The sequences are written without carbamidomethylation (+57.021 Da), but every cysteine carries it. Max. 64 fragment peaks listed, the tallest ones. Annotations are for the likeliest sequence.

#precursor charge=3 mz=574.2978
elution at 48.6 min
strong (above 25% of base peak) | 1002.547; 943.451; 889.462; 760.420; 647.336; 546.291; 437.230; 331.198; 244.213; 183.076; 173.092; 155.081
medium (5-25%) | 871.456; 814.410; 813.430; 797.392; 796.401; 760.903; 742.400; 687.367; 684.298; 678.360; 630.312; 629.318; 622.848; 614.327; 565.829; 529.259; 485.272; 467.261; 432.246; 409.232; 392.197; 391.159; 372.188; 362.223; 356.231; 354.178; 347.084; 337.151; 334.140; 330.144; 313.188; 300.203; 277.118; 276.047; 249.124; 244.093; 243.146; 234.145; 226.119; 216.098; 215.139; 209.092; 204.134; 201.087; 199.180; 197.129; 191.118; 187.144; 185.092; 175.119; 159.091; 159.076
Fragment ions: 234.145 -> y2, 331.198 -> y3, 432.246 -> y4, 546.291 -> y5, 647.336 -> y6, 760.420 -> y7, 889.462 -> y8, 1002.547 -> y9, 565.829 -> y10(2+), 622.848 -> y11(2+), 687.367 -> y12(2+), 760.903 -> y13(2+), 201.087 -> b2, 313.188 -> y3-18, 529.259 -> y5-17, 630.312 -> y6-17, 871.456 -> y8-18, 614.327 -> y11-17(2+), 678.360 -> y12-18(2+), 183.076 -> b2-18, 330.144 -> b3-18, 814.410 -> b7-18, 943.451 -> b8-18, 173.092 -> a2, 185.092 -> int(PS), 187.144 -> int(IT-28), 197.129 -> int(IT-18), 215.139 -> int(IT), 216.098 -> int(TN), 243.146 -> int(NK), 244.093 -> int(EN), 249.124 -> int(FE-28), 277.118 -> int(FE), 354.178 -> int(ENK-18), 356.231 -> int(NKL), 372.188 -> int(ENK), 391.159 -> int(FEN), 485.272 -> int(ENKL)
Match: EAFENKLEITNTPSK, 0.99
Modified residues: none
Molecular formula: C75H121N19O27
Calculated mass: 1719.8679 Da
Precursor mass error: +2.1 ppm
From protein: Uncharacterized protein (EHI_020350, C4M7U7)
Measured neutral mass: 1719.872 Da
Residues whose order the peaks leave open: E1-A2, S14-K15

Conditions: Sample from Entamoeba histolytica HM-1:IMSS. Recorded for this sample: strain: HM-1:IMSS; material: trophozoites; genotype: empty vector (pEhEx-HA mock); treatment: DSP crosslinking; medium: BIS medium; extract: anti-HA co-immunoprecipitation eluate. Protein cleavage by trypsin. Spectrometer: Orbitrap Fusion Lumos.